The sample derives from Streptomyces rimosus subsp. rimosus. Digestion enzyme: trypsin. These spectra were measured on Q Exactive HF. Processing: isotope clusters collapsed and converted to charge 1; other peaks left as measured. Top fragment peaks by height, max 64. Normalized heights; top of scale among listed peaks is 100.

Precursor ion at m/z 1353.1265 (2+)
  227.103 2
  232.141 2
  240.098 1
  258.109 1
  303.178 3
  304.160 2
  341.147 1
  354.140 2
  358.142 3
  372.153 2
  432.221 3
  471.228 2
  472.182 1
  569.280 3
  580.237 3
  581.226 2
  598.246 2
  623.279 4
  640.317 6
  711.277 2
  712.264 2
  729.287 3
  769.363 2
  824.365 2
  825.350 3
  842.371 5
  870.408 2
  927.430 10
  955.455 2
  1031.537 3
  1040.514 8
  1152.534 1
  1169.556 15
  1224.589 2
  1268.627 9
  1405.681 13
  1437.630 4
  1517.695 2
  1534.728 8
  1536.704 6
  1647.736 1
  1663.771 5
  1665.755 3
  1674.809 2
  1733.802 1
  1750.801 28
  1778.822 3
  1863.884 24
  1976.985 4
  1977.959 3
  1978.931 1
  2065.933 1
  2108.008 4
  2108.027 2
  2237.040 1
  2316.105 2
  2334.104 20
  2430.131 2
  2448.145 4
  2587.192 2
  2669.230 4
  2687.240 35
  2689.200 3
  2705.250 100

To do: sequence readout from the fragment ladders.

The precursor, m/z 1353.1265 with charge state 2+, has neutral mass 2704.238 Da.

The y-ion series, read from the C-terminus, with a start of 19.018 (water plus a proton):
y2 232.141: +213.123 = maybe G + R, or N + V; order not shown
y3 303.178: +71.037 = A
y4 432.221: +129.043 = E
y5 569.280: +137.059 = H
y6 640.317: +71.037 = A
y7 769.363: +129.046 = E
y8 870.408: +101.045 = T
y9 927.430: +57.022 = G
y10 1040.514: +113.084 = L/I
y11 1169.556: +129.042 = E
y12 1268.627: +99.071 = V
y13 1405.681: +137.054 = H
y14 1534.728: +129.047 = E
y15 1663.771: +129.043 = E
y16 1750.801: +87.030 = S
y17 1863.884: +113.083 = L/I
y18 1976.985: +113.101 = L/I
y19 2108.008: +131.023 = M
y20 2237.040: +129.032 = E
y21 2334.104: +97.064 = P
y22 2448.145: +114.041 = N
What remains between the final y ion and the whole peptide (MH+)? 257.10 = maybe A + W, or C(+57.02) + P, or E + Q; order not shown

Start at 1.007 (a proton) and follow the b series from the N-terminus:
b2 258.109: +257.102 = maybe A + W, or C(+57.02) + P, or E + Q; order not shown
b3 372.153: +114.044 = N
b5 598.246: +226.093 = maybe E + P; order not shown
b6 729.287: +131.041 = M
b7 842.371: +113.084 = L/I
b8 955.455: +113.084 = L/I
b? 1437.630: +482.175 = residues left unassigned
b? 1536.704: +99.074 = V
b? 1665.755: +129.051 = E
b? 1778.822: +113.067 = L/I
b? 2065.933: +287.111 = maybe T + W; order not shown

Putting the steps together: <257.102>NPEMLLSEEHVELGTEAHEA<213.123>. This is not a full sequence. Leu and Ile weigh the same, so both are written L.

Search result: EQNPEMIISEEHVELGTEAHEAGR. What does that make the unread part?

- EQ: calculated 257.101, observed 257.102
- GR: calculated 213.123, observed 213.123
The whole peptide comes to 2704.240 Da, against 2704.238 measured.

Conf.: near certain, 99%
Ion assignments: 227.103: int PE; 232.141: y2; 240.098: b2-H2O; 258.109: b2; 303.178: y3; 341.147: int NPE; 354.140: b3-H2O; 358.142: int PEM; 372.153: b3; 432.221: y4; 471.228: int PEMI; 569.280: y5; 580.237: b5-H2O; 581.226: b5-NH3; 598.246: b5; 640.317: y6; 711.277: b6-H2O; 712.264: b6-NH3; 729.287: b6; 769.363: y7; 824.365: b7-H2O; 825.350: b7-NH3; 842.371: b7; 870.408: y8; 927.430: y9; 955.455: b8; 1040.514: y10; 1152.534: y11-NH3; 1169.556: y11; 1224.589: y22^2; 1268.627: y12; 1405.681: y13; 1437.630: b12; 1517.695: y14-NH3; 1534.728: y14; 1536.704: b13; 1647.736: b14-H2O; 1663.771: y15; 1665.755: b14; 1750.801: y16; 1778.822: b15; 1863.884: y17; 1976.985: y18; 2065.933: b18; 2108.008: y19; 2237.040: y20; 2316.105: y21-H2O; 2334.104: y21; 2430.131: y22-H2O; 2448.145: y22; 2705.250: p